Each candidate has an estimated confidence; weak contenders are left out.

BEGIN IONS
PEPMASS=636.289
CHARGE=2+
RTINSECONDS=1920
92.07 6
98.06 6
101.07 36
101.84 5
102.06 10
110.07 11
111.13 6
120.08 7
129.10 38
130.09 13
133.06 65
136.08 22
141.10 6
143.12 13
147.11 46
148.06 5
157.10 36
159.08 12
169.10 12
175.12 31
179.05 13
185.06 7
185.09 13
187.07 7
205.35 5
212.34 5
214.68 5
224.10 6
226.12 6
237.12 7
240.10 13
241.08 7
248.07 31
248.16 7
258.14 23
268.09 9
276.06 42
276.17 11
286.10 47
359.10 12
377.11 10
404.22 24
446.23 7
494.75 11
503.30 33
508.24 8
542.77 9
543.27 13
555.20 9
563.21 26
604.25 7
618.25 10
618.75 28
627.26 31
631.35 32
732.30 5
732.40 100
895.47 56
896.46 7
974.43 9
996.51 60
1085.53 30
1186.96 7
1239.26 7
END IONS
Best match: N(deam)C(cam)TYTQVQTR
Confidence: 99%
Runners-up: none close
Modifications: deamidation on N1 and carbamidomethylation on C2; Bond coverage: 8 of 9
Annotated peaks: 101.07 = immonium Q, 136.08 = immonium Y, 175.12 = y1, 248.07 = a2, 276.06 = b2, 276.17 = y2, 359.10 = b3-H2O, 377.11 = b3, 404.22 = y3, 503.30 = y4, 631.35 = y5, 732.40 = y6, 895.47 = y7, 996.51 = y8

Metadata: Sample origin: Homo sapiens. Conditions of this sample: material: erythroid cells differentiated from umbilical cord blood; fraction: SCX fraction 1; method: label-free, Q Exactive. Enzyme used for proteolysis: trypsin. Ions fragmented via HCD.